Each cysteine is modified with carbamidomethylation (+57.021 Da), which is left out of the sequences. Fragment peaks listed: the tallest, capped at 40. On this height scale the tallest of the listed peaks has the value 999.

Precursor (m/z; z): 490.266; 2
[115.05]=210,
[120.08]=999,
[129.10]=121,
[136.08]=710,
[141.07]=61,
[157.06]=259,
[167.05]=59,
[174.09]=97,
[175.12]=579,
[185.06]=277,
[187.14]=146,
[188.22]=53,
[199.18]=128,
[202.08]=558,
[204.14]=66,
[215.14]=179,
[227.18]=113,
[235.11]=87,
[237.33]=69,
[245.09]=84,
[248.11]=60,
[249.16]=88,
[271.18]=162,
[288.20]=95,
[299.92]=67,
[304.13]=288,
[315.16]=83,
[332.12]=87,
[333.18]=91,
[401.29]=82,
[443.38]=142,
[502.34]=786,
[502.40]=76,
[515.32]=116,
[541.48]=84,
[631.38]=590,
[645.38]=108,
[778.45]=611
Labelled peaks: {"y1 +R": 175.12, "y2 +I": 288.20, "y3 +I": 401.29, "y4 +T": 502.34, "y5 +E": 631.38, "y6 +F": 778.45, "b2 +SN": 202.08, "y2-NH3": 271.18, "b2-NH3": 185.06, "b3-NH3": 332.12, "a2": 174.09, "internal TI-CO": 187.14, "internal II-CO": 199.18, "internal TI": 215.14, "internal II": 227.18, "Imm-F": 120.08}
First choice: SNFETIIR (confidence 99%)
Molecular formula: C43H70N12O14
Bonds covered: 6 of 7
From protein: Nucleotide sugar dehydrogenase (HMPREF9195_00266, A0AA87NT00)
Location: 2-9

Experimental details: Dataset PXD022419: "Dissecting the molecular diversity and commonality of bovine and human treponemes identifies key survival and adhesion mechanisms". Sample conditions: material: cell pellet. For digestion, trypsin was used. Analysis was carried out on Q Exactive.